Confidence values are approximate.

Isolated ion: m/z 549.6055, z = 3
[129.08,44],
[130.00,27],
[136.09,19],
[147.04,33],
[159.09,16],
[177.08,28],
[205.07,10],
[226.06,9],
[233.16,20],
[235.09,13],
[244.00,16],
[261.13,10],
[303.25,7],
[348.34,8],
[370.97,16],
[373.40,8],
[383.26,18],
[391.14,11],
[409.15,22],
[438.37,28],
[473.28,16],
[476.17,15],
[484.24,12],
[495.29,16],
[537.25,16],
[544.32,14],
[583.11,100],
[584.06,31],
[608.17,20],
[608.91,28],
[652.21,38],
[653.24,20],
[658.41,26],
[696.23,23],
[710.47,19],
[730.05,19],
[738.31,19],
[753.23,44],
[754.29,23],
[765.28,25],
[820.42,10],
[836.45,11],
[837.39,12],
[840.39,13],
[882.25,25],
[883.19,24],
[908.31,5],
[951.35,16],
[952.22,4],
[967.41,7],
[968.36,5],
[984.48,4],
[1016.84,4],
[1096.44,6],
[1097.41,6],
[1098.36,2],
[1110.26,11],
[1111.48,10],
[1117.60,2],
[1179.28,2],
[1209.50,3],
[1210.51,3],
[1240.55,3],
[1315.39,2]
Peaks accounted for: 583.11 b5 | 129.08 y1-H2O | 753.23 b7 | 652.21 y5 | 147.04 y1 | 584.06 b5 isotope | 882.25 b8 | 765.28 y6 | 696.23 b6 | 754.29 b7 isotope | 409.15 y3 | 653.24 y5 isotope | 383.26 y6^2 | 537.25 y4 | 370.97 b3 | 951.35 y8 | 244.00 y2-H2O | 476.17 y8^2 | 391.14 y3-H2O | 1110.26 b10 | 205.07 y3^2 | 967.41 a9 | 952.22 y8 isotope
Assignment: (+42.01)-GDRPDLGEIDKFDK (99%)
Mods: acetylation on the N-terminus; Calculated monoisotopic mass: 1645.7948 Da; Error: -0.1 ppm; Bond coverage: 9 of 13; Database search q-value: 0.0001; Order not fixed by the main ion series: G1-R3, P4-D5, F12-D13

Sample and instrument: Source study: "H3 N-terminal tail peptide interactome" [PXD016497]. Biological source: Xenopus laevis. Conditions of this sample: material: egg extract; extract: biotinylated H3.3 N-terminal tail peptide pull-down, streptavidin beads. The sample was digested using trypsin. Mass spectrometer: Orbitrap Fusion. Fragmentation method: HCD. Expect fragment mass errors of up to 0.5 m/z.